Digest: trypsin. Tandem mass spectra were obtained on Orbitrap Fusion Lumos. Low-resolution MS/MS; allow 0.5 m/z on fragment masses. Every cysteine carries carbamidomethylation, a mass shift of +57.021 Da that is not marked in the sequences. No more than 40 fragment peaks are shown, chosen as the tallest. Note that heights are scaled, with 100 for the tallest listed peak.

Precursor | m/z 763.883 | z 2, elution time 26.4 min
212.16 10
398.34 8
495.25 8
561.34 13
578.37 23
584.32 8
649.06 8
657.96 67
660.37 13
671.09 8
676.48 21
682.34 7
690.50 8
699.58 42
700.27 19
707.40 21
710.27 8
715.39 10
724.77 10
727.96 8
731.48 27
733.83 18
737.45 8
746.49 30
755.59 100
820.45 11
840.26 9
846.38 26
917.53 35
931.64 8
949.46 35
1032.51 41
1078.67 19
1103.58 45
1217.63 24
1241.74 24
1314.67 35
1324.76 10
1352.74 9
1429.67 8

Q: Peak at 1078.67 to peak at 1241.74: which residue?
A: Gap 163.07: tyrosine (Y), residue mass 163.06.

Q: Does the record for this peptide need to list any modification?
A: No modifications to list.

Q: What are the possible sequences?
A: ERYEEIEKQFR
Posterior probability: 99%
Lower-ranked matches: nothing close

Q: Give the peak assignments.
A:
699.58	y10++
949.46	y7 or b7
1241.74	y9
578.37	y4 or b4
707.40	y5 or b5
1078.67	y8
561.34	b4-NH3 or y4-NH3
820.45	b6 or y6
1324.76	a10
1352.74	b10
931.64	y7-H2O or b7-H2O

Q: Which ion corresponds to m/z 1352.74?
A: m/z 1352.74 is b10: the first 10 residues (ERYEEIEKQF), charge 1+.

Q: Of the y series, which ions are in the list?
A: y8, y9 and y10.